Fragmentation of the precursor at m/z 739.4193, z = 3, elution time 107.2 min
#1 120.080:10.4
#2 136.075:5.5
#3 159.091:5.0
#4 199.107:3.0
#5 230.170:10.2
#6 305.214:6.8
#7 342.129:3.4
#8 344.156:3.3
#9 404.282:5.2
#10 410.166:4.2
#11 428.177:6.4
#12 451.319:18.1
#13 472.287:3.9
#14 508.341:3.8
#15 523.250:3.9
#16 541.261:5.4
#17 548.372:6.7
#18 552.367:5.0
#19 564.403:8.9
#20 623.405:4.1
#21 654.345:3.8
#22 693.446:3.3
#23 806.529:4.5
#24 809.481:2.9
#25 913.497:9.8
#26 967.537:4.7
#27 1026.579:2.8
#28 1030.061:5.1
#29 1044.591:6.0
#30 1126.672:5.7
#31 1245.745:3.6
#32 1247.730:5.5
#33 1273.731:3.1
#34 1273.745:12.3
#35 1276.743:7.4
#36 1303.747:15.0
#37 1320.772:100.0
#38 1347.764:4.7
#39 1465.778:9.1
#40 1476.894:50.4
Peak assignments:
451.319  y1 +K[TMTpro]
548.372  y2 +P
1465.778  y10
404.282  b1 +[TMTpro]-V
136.075  imm. Y
305.214  intact tag
Proposed peptides:
  [TMTpro]-VYALPEDLVEVNPK[TMTpro] with a sodium ion in place of a proton (+21.982 Da); the site is not settled	0.40
  anything else	0.60
Precursor neutral mass: 2215.236 Da

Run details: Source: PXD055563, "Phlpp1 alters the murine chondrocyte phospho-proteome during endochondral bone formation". Source species: Mus musculus. Sample conditions: material: chondrocytes; extract: total protein (unenriched); fraction: 04. The proteins had been digested by trypsin. Measured on Orbitrap Fusion Lumos.